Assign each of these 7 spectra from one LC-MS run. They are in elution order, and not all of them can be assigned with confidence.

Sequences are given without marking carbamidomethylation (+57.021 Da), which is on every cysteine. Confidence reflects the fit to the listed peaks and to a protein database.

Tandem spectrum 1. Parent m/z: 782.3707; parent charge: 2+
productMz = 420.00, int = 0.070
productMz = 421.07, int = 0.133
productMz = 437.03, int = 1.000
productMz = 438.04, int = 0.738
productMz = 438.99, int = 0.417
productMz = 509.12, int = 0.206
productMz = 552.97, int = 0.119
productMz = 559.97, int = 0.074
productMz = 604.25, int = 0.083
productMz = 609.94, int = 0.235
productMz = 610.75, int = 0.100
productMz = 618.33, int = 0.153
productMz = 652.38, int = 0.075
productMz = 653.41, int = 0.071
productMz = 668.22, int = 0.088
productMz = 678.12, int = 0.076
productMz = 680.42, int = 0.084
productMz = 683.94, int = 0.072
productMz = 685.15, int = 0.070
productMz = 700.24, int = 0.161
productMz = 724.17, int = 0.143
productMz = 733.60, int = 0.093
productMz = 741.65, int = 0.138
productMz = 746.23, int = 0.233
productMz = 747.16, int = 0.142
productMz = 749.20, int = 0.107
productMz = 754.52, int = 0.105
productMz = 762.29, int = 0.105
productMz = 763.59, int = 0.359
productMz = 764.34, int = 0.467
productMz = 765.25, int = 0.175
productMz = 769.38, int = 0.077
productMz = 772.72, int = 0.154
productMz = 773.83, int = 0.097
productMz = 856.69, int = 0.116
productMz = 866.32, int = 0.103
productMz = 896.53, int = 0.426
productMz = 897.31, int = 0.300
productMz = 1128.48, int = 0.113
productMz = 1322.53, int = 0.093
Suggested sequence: LQAAAQDAANSSSSSR
Confidence: 90%
Identified fragments: y_6 at 609.94, y_7 at 724.17, y_9 at 866.32, y_14 at 1322.53, b_8 at 769.38, b_12 at 1128.48, b_5-H2O at 437.03, b_7-H2O at 680.42, y_6 isotope at 610.75

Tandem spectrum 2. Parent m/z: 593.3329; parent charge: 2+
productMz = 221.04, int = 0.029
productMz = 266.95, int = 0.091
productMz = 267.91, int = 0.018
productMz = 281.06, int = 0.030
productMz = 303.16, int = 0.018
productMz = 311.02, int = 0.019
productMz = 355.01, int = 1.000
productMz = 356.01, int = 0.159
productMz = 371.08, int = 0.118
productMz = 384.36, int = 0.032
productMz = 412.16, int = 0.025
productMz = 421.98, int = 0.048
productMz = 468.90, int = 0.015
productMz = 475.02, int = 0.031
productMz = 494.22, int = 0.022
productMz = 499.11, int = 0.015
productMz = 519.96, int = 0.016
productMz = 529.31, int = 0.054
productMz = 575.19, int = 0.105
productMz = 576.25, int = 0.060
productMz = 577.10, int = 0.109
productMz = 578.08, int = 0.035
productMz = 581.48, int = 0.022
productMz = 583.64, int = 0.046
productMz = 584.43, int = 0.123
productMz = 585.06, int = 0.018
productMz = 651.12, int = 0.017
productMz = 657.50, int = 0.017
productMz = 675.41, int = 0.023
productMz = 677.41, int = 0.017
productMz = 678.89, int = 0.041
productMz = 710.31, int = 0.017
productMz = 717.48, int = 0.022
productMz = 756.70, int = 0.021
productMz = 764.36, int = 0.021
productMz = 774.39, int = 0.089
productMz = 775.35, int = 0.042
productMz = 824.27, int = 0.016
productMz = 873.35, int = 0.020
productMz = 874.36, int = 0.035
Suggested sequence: VVNVGSTPGVTR
Confidence: 90%
Identified fragments: y_5 at 529.31, y_7 at 717.48, y_8 at 774.39, y_9 at 873.35, y_10^2 at 494.22, b_4 at 412.16, a_4 at 384.36, precursor-H2O^2 at 584.43, y_8 isotope at 775.35

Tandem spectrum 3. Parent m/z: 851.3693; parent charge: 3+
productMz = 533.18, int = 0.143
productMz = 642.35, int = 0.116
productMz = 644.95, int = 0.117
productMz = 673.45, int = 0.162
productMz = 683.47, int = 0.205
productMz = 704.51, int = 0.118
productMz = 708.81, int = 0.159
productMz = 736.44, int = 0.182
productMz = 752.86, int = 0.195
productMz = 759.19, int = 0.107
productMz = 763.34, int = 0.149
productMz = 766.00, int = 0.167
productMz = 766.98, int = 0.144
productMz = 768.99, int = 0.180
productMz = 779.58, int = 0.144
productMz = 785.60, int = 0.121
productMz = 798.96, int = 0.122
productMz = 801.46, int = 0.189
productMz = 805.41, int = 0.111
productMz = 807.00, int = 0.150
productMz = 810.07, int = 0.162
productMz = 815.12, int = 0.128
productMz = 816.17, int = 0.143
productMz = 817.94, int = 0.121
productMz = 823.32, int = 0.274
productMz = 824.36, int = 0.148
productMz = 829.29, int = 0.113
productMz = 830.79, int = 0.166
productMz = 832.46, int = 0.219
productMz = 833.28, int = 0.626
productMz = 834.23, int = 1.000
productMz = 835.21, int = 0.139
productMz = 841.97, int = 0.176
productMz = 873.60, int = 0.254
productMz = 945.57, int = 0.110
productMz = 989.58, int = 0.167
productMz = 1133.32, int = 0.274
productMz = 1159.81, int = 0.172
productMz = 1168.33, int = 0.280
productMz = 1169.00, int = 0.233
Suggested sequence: SEADGDAM(+15.99)DLDKPANTAAAEEGTEK
Confidence: 90%
Identified fragments: y_7 at 763.34, y_8 at 834.23, y_13^2 at 644.95, y_14^2 at 708.81, y_19^2 at 989.58, y_22^2 at 1133.32, y_23^2 at 1169.00, y_23^3 at 779.58, y_8 isotope at 835.21

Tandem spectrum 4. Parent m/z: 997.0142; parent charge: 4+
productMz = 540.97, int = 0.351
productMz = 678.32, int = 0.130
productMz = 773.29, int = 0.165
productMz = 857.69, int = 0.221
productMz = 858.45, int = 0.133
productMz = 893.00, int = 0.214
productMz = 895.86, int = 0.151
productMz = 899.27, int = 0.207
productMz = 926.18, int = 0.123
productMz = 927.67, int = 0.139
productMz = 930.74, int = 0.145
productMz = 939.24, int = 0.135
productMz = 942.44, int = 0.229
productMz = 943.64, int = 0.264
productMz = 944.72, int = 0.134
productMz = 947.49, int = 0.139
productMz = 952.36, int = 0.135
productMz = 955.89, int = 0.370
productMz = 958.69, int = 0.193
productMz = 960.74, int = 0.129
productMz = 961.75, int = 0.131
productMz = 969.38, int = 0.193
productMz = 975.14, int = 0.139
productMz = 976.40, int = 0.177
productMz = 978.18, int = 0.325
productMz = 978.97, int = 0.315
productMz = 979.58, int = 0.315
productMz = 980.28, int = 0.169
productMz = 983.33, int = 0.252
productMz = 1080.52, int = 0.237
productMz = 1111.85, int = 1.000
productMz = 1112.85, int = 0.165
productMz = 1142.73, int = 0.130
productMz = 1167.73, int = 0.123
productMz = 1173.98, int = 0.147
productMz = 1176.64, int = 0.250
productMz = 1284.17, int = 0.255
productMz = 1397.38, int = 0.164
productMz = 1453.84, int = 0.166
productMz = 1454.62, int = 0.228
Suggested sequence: TADAASATATASTAVESQEPVAAVAPVKPVLPPIPEDEQR
Confidence: 90%
Identified fragments: y_6 at 773.29, y_8 at 983.33, y_9 at 1080.52, y_9^2 at 540.97, y_15^2 at 857.69, y_16^2 at 893.00, y_17^2 at 942.44, y_18^2 at 978.18, y_21^2 at 1111.85, y_24^2 at 1284.17, y_25^3 at 899.27, y_27^3 at 955.89, b_21^2 at 980.28

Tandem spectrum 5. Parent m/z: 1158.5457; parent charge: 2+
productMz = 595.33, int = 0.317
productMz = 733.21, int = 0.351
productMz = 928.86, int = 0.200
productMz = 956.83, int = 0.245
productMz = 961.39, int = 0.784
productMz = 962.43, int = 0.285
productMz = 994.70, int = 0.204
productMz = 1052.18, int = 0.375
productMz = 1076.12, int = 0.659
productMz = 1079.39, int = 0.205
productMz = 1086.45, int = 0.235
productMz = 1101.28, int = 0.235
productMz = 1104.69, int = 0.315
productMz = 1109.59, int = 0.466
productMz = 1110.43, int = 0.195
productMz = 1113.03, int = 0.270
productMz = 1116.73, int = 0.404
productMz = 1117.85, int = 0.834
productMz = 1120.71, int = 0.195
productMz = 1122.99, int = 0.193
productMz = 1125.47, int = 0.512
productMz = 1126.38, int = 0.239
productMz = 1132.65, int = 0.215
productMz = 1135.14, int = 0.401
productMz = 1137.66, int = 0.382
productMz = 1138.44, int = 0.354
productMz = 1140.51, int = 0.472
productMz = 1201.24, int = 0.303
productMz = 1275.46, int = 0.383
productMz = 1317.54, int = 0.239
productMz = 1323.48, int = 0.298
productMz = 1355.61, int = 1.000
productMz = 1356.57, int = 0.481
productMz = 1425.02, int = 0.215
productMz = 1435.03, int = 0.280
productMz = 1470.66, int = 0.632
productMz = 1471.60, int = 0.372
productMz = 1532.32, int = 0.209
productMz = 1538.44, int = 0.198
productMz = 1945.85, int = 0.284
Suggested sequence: VCCLSIIDPGDSDIINATPAGQ
Confidence: 90%
Identified fragments: y_11 at 1086.45, y_14 at 1355.61, y_15 at 1470.66, b_6 at 733.21, b_8 at 961.39, b_12 at 1317.54, b_8 isotope at 962.43, y_14 isotope at 1356.57, y_15 isotope at 1471.60

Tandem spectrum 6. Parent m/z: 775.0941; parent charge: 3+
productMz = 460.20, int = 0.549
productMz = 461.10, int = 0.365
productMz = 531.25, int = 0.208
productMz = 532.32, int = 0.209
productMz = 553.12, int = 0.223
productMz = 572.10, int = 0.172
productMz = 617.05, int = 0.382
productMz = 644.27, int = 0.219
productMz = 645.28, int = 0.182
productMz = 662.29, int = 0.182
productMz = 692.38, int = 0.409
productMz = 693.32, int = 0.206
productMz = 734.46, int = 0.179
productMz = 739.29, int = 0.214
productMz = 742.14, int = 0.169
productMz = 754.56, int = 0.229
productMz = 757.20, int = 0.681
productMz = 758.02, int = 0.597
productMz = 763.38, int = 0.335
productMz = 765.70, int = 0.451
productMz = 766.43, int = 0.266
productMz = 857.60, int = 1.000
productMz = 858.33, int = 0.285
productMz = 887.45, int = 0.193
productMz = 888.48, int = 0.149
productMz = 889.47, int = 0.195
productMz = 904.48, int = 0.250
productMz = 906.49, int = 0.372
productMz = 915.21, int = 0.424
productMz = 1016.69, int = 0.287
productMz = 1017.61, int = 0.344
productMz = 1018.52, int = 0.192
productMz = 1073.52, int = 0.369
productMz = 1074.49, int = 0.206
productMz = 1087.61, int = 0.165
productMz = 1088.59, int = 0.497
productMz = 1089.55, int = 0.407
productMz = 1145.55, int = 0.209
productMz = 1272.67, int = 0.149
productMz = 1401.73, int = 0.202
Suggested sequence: GIGNGLPLGAVVTTPEIASVMAQK
Confidence: 60%
Could also be: none of these - 40%
Identified fragments: y_7 at 734.46, y_10 at 1073.52, y_17^2 at 858.33, y_18^2 at 906.49, b_16^2 at 739.29, b_14-H2O^2 at 617.05, b_20-H2O^2 at 915.21, y_10 isotope at 1074.49

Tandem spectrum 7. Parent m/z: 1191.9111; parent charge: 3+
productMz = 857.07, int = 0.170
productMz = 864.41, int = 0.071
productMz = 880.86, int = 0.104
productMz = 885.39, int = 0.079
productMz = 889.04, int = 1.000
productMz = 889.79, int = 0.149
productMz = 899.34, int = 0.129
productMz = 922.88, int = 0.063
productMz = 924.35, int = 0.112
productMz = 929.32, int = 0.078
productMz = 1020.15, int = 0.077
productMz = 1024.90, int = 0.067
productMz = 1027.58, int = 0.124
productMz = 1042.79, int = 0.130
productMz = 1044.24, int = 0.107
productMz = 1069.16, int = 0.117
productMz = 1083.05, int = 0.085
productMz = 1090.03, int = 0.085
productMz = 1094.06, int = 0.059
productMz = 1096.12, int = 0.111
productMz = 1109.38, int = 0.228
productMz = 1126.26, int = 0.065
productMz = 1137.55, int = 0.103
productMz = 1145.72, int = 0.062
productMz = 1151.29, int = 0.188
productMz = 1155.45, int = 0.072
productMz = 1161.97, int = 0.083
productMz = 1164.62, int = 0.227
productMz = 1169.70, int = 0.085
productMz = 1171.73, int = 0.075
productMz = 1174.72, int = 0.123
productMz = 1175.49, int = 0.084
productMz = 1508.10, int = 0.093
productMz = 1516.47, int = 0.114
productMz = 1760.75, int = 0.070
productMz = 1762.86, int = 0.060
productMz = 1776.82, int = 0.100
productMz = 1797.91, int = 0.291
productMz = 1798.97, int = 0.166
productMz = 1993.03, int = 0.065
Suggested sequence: AASAIEPFALEQLEANAAPPEVSELTSADVM(+15.99)EEK
Confidence: 60%
Could also be: none of these - 40%
Identified fragments: y_8 at 924.35, y_16 at 1776.82, y_16^2 at 889.04, y_28^2 at 1516.47, b_17^2 at 864.41, b_18 at 1797.91, b_18^2 at 899.34, y_22-H2O^2 at 1164.62, b_18 isotope at 1798.97

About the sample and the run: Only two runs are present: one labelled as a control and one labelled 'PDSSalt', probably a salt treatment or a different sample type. Proteins were digested with trypsin. The experiment used CID for fragmentation. Fragment masses are of low resolution, good to about 0.5 m/z.